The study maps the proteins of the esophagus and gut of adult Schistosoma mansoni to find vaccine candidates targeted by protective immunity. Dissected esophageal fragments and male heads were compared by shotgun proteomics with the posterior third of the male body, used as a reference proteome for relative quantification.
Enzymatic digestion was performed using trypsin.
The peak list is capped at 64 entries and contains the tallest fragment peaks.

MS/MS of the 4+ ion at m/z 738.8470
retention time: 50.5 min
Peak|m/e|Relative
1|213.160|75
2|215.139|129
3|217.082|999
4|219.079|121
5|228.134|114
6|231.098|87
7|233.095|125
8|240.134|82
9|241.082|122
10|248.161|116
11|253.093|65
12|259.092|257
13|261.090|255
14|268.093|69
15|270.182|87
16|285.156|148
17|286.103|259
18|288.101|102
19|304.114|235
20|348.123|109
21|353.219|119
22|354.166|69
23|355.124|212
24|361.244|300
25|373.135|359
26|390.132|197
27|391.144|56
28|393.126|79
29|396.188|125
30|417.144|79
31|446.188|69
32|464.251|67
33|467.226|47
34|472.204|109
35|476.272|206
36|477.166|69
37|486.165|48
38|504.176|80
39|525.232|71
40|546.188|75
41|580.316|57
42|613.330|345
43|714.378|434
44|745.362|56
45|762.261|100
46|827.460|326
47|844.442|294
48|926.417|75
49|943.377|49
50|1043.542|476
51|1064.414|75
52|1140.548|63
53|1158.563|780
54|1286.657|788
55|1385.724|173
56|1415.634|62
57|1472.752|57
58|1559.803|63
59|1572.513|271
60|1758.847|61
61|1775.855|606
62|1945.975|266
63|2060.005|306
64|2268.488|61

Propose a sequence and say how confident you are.
SESSMEELNGIDTSSVKDSELTHDLTK 99%

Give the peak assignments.
m/z 248.161: y2
m/z 361.244: y3
m/z 476.272: y4
m/z 613.330: y5
m/z 714.378: y6
m/z 827.460: y7
m/z 1043.542: y9
m/z 1158.563: y10
m/z 1286.657: y11
m/z 1385.724: y12
m/z 1472.752: y13
m/z 1559.803: y14
m/z 1775.855: y16
m/z 1945.975: y18
m/z 2060.005: y19
m/z 217.082: b2
m/z 304.114: b3
m/z 391.144: b4
m/z 1064.414: b10
m/z 1140.548: y10-H2O
m/z 1758.847: y16-NH3
m/z 286.103: b3-H2O
m/z 373.135: b4-H2O
m/z 504.176: b5-H2O
m/z 762.261: b7-H2O
m/z 215.139: LT internal
m/z 219.079: SM internal
m/z 228.134: LN internal
m/z 231.098: EE-CO internal
m/z 233.095: ME-CO internal
m/z 241.082: EE-H2O internal
m/z 253.093: HD internal
m/z 259.092: EE internal
m/z 261.090: ME internal
m/z 285.156: LNG internal
m/z 348.123: SME internal
m/z 390.132: MEE internal
m/z 467.226: LTHD internal
m/z 477.166: SMEE internal

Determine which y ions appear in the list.
y2, y3, y4, y5, y6, y7, y9, y10, y11, y12, y13, y14, y16, y18 and y19.